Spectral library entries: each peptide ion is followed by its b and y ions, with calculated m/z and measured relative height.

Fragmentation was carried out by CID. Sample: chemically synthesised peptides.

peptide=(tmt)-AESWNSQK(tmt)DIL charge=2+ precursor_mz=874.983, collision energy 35
- 752.89 (100) "b9++";
- 809.44 (27) "b10++";
- 695.38 (8) "b8++";
- 430.25 (6) "b2";
- 703.36 (5) "b4";
- 817.40 (5) "b5";
- 1046.60 (5) "y7";
- 1319.72 (5) "y9";
- 717.47 (4) "y4";
- 845.53 (4) "y5";
- 932.56 (4) "y6";
- 301.21 (2) "b1";
- 517.28 (2) "b3";
- 1032.49 (2) "b7";
- 1232.68 (2) "y8";
- 1448.76 (2) "y10";
- 616.85 (1) "y8++";
- 904.44 (1) "b6"

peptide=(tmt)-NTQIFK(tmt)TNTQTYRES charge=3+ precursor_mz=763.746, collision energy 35
- 686.40 (100) "b4";
- 728.88 (100) "y10++";
- 973.51 (43) "y14++";
- 595.87 (38) "b6++";
- 802.42 (34) "y11++";
- 703.41 (30) "b8++";
- 858.96 (30) "y12++";
- 573.32 (29) "b3";
- 817.97 (29) "b10++";
- 1099.50 (21) "y9";
- 868.49 (20) "b11++";
- 646.39 (18) "b7++";
- 655.30 (18) "y5";
- 950.02 (16) "b12++";
- 998.45 (16) "y8";
- 884.41 (14) "y7";
- 344.21 (12) "b1";
- 833.47 (12) "b5";
- 922.99 (12) "y13++";
- 445.26 (9) "b2";
- 554.26 (7) "y4";
- 783.36 (7) "y6";
- 391.19 (4) "y3";
- 753.94 (4) "b9++";
- 1028.07 (4) "b13++";
- 1456.76 (4) "y10";
- 1603.83 (4) "y11"

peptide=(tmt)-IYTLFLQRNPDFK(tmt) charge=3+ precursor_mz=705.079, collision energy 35
- 795.95 (100) "b11++";
- 523.34 (59) "y2";
- 980.60 (52) "b6";
- 885.99 (39) "y12++";
- 735.42 (21) "y4";
- 632.88 (20) "b8++";
- 867.52 (13) "b5";
- 849.47 (10) "y5";
- 343.25 (9) "b1";
- 689.91 (9) "b9++";
- 804.46 (9) "y11++";
- 720.45 (8) "b4";
- 376.28 (7) "y1";
- 607.37 (6) "b3";
- 869.48 (6) "b12++";
- 506.32 (5) "b2";
- 623.86 (4) "y8++";
- 638.37 (4) "y3";
- 753.94 (4) "y10++";
- 697.39 (3) "y9++";
- 1108.66 (3) "b7";
- 368.22 (2) "y4++";
- 503.29 (2) "y6++";
- 567.32 (2) "y7++";
- 738.43 (2) "b10++";
- 425.24 (1) "y5++"

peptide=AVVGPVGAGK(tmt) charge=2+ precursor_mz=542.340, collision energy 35
- 457.29 (100) "y8++";
- 407.75 (87) "y7++";
- 561.36 (57) "y4";
- 433.30 (56) "y2";
- 379.24 (50) "y6++";
- 523.32 (36) "b6";
- 651.38 (33) "b8";
- 504.33 (27) "y3";
- 757.48 (24) "y6";
- 376.28 (18) "y1";
- 814.50 (18) "y7";
- 580.35 (12) "b7";
- 327.20 (7) "b4";
- 506.82 (6) "y9++";
- 708.40 (6) "b9";
- 424.26 (4) "b5";
- 660.42 (4) "y5";
- 270.18 (3) "b3";
- 330.72 (3) "y5++";
- 913.57 (3) "y8";
- 171.11 (2) "b2"

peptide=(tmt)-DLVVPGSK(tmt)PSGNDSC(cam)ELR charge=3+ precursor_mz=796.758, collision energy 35
- 866.93 (100) "y14++";
- 862.98 (78) "b13++";
- 627.89 (65) "b8++";
- 656.42 (65) "b4";
- 664.31 (61) "y5";
- 557.35 (48) "b3";
- 779.34 (48) "y6";
- 1022.54 (35) "y17++";
- 1107.58 (35) "b17++";
- 345.20 (30) "b1";
- 916.46 (30) "y15++";
- 753.47 (26) "b5";
- 1134.48 (26) "y10";
- 458.28 (22) "b2";
- 746.37 (22) "y11++";
- 1438.87 (17) "b10";
- 719.94 (13) "b10++";
- 748.45 (13) "b11++";
- 789.89 (13) "y12++";
- 966.00 (13) "y16++";
- 1037.43 (13) "y9";
- 288.20 (9) "y2";
- 519.22 (9) "y9++";
- 986.51 (9) "b15++";
- 1051.04 (9) "b16++";
- 447.19 (4) "y7++";
- 577.28 (4) "y4";
- 676.42 (4) "b9++";
- 805.47 (4) "b12++";
- 897.52 (4) "b7";
- 906.50 (4) "b14++";
- 950.40 (4) "y8"

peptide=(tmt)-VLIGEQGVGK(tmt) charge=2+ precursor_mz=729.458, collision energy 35
- 903.51 (100) "y7";
- 442.32 (68) "b2";
- 555.41 (57) "b3";
- 1129.68 (49) "y9";
- 1016.59 (47) "y8";
- 329.24 (42) "b1";
- 433.30 (39) "y2";
- 589.39 (36) "y4";
- 741.47 (26) "b5";
- 869.53 (22) "b6";
- 1025.62 (20) "b8";
- 717.45 (17) "y5";
- 612.43 (16) "b4";
- 926.55 (14) "b7";
- 846.49 (13) "y6";
- 376.28 (9) "y1";
- 532.37 (9) "y3";
- 1082.64 (6) "b9";
- 565.34 (2) "y9++";
- 359.23 (1) "y5++"

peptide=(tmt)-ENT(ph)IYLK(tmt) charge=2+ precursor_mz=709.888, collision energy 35
- 652.42 (100) "y3";
- 765.51 (92) "y4";
- 376.28 (26) "y1";
- 489.36 (24) "y2";
- 473.26 (15) "b2";
- 1043.50 (15) "b6";
- 930.42 (13) "b5";
- 359.21 (11) "b1";
- 654.27 (5) "b3";
- 946.52 (5) "y5";
- 1060.56 (5) "y6";
- 473.76 (3) "y5++";
- 767.35 (3) "b4"

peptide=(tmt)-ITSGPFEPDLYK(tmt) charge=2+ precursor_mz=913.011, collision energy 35
- 864.50 (100) "y5";
- 652.42 (87) "y3";
- 961.52 (76) "b7";
- 1173.60 (64) "b9";
- 1482.77 (37) "y11";
- 1237.67 (27) "y8";
- 1294.69 (22) "y9";
- 588.36 (21) "b4";
- 376.28 (19) "y1";
- 1381.72 (19) "y10";
- 343.25 (18) "b1";
- 531.33 (15) "b3";
- 539.34 (15) "y2";
- 444.30 (14) "b2";
- 832.48 (13) "b6";
- 1449.75 (12) "b11";
- 1286.68 (9) "b10";
- 993.55 (8) "y6";
- 570.81 (4) "y7++";
- 767.45 (3) "y4";
- 1140.61 (3) "y7";
- 619.34 (2) "y8++";
- 685.41 (2) "b5";
- 1058.57 (2) "b8"

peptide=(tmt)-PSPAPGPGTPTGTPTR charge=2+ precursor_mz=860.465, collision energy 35
- 1138.59 (100) "y12";
- 1306.68 (67) "y14";
- 582.34 (54) "b4";
- 414.26 (38) "b2";
- 729.39 (26) "y7";
- 991.54 (26) "b9";
- 984.51 (16) "y10";
- 736.42 (15) "b6";
- 1347.71 (12) "b13";
- 1041.53 (9) "y11";
- 1393.71 (9) "y15";
- 1545.81 (8) "b15";
- 632.34 (7) "y6";
- 1209.62 (7) "y13";
- 373.22 (6) "y3";
- 492.76 (5) "y10++";
- 531.29 (5) "y5";
- 569.80 (5) "y12++";
- 890.49 (5) "b8";
- 830.44 (4) "y8";
- 1189.64 (4) "b11";
- 511.31 (3) "b3";
- 1246.66 (3) "b12";
- 474.27 (2) "y4";
- 833.47 (2) "b7";
- 887.46 (2) "y9";
- 679.40 (1) "b5"

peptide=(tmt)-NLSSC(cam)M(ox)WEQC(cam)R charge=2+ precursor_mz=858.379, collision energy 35
- 463.21 (100) "y3";
- 457.30 (82) "b2";
- 344.21 (79) "b1";
- 1253.55 (79) "b8";
- 1259.46 (64) "y9";
- 544.33 (58) "b3";
- 791.39 (58) "b5";
- 778.33 (42) "y5";
- 631.36 (33) "b4";
- 938.43 (33) "b6";
- 1172.43 (33) "y8";
- 1124.51 (30) "b7";
- 592.25 (24) "y4";
- 1372.54 (24) "y10";
- 1381.61 (18) "b9";
- 1541.64 (18) "b10";
- 925.37 (15) "y6";
- 1085.40 (15) "y7";
- 335.15 (9) "y2";
- 543.20 (3) "y7++";
- 586.72 (3) "y8++"